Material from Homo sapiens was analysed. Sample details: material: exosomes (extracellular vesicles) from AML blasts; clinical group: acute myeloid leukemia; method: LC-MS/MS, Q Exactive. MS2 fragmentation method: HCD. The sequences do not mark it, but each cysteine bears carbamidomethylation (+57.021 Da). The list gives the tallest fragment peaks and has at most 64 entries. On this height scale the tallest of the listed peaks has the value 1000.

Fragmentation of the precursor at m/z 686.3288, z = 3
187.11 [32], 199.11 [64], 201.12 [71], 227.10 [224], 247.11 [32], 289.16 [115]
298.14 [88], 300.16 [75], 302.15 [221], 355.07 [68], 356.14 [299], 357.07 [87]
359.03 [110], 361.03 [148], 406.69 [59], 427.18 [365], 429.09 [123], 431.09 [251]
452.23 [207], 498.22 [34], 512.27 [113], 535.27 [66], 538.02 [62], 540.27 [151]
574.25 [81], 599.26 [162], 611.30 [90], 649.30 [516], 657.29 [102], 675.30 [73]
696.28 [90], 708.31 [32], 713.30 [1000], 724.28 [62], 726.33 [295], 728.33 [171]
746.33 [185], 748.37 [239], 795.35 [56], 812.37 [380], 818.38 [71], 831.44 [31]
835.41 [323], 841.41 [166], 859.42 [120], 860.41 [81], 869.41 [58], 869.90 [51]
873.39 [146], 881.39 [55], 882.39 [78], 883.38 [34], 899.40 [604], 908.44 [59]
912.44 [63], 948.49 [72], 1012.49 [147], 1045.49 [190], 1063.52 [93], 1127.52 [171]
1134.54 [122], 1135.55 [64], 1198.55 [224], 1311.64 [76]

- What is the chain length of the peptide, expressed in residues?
  The peptide is 18 residues long.

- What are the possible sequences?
  ATFPEEAIADLSVNM[Oxidation]YNR - very high, 99%

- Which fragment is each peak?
  y5	713.30
y7	899.40
y5-CH4SO	649.30
y6	812.37
int(PEEA)	427.18
y7-CH4SO	835.41
int(PEE)	356.14
y6-CH4SO	748.37
int(PE)	227.10
y10	1198.55
b3-H2O	302.15
y3	452.23
b10	1045.49
b7	746.33
b7-H2O	728.33
y9	1127.52
b8-H2O	841.41
y4	599.26
int(PEEAI)	540.27
y8	1012.49
b8	859.42
y2	289.16
b6-H2O	657.29
y9-CH4SO	1063.52
y5-NH3	696.28
int(PEEAIA)	611.30
y15-H2O++	860.41
y7-NH3	882.39
y11	1311.64
int(IAD)	300.16
b6	675.30
y8-CH4SO	948.49
int(LS)	201.12
y4-CH4SO	535.27
int(PE-CO)	199.11
b9-H2O	912.44
y6++	406.69
y15++	869.41
y6-NH3	795.35
y7-H2O	881.39
int(SV)	187.11

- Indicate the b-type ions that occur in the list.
  b6, b7, b8 and b10.

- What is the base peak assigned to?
  At m/z 713.30: y5, corresponding to the last 5 residues (NMYNR), charge 1+.

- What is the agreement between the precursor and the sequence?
  Theoretical m/z 686.3263; mass error +3.6 ppm.

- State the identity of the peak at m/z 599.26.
  m/z: 599.26 | Ion: y4 | Description: the last 4 residues (MYNR), charge 1+